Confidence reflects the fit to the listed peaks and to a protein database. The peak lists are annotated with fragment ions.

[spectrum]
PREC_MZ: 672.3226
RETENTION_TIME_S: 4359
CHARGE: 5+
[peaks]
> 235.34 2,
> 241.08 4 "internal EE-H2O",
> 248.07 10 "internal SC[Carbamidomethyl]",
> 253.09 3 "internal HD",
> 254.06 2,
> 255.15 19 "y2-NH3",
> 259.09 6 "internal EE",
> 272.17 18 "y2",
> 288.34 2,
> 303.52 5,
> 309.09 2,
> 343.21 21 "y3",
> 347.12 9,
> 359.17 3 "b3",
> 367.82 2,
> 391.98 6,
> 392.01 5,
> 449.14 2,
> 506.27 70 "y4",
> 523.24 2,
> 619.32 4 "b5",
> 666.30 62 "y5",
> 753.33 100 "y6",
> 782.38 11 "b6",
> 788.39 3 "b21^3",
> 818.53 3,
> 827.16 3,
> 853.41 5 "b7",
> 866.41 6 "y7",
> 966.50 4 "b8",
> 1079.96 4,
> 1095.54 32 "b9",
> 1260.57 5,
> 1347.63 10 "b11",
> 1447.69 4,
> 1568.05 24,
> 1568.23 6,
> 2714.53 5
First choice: RSDFLYALEHDVKPAFGASEEELSC[Carbamidomethyl]YAPR
Conf.: 99%
PTMs: carbamidomethylation on C25 | Formula: C149H221N39O48S | Monoisotopic mass: 3356.5772 Da | Mass error: -0.2 ppm | Explained intensity: 81% | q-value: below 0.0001 | From protein: Vesicle-fusing ATPase (G4VMW9) | Protein positions: 477-505 | Observed mass: 3356.577 Da | Residues whose order the peaks leave open: R1-D3, F4-L5, H10-D11, V12-E21, P28-R29

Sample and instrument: Material from Schistosoma mansoni was analysed. The sample: material: esophageal fragment; time: adult, 45 days after mouse infection. Protein cleavage by trypsin.